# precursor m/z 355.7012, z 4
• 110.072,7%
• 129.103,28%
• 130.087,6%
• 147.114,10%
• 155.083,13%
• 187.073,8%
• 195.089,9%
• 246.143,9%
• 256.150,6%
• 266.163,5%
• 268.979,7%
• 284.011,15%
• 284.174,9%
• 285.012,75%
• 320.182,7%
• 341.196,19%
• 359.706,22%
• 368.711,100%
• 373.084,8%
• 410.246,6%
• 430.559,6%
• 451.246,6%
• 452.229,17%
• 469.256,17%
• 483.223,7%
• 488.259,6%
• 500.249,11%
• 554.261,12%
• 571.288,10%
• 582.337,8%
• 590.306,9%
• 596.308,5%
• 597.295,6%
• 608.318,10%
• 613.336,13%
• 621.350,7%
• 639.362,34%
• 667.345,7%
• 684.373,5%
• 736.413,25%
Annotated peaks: 368.711 [y7(2+)] | 639.362 [y6] | 129.103 [y1-H2O] | 736.413 [y7] | 341.196 [y3] | 452.229 [y4-NH3] | 469.256 [y4] | 155.083 [internal PG] | 613.336 [b6] | 147.114 [y1] | 246.143 [y7(3+)] | 590.306 [internal PGLQGH] | 195.089 [internal GH] | 284.174 [y2] | 187.073 [internal GE] | 582.337 [y5] | 320.182 [y6(2+)] | 110.072 [imm(H)] | 667.345 [b7-NH3] | 130.087 [y1-NH3] | 451.246 [y4-H2O] | 410.246 [b4-H2O] | 488.259 [y10-NH3(2+)] | 684.373 [b7] | 266.163 [y2-H2O] | 596.308 [b6-NH3]
Best hit: IKGEQGAPGLQGHK, 0.99
Formula: C61H102N20O19; Monoisotopic mass: 1418.7630 Da; Share of listed intensity explained: 66%; Protein: Macrophage receptor MARCO (MARCO, Q9UEW3); Residues: 146-159; Organism: Homo sapiens; Order not shown by the fragments: I1-G6

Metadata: Taxon: Homo sapiens. Cleavage enzyme: trypsin. Fragmented by HCD.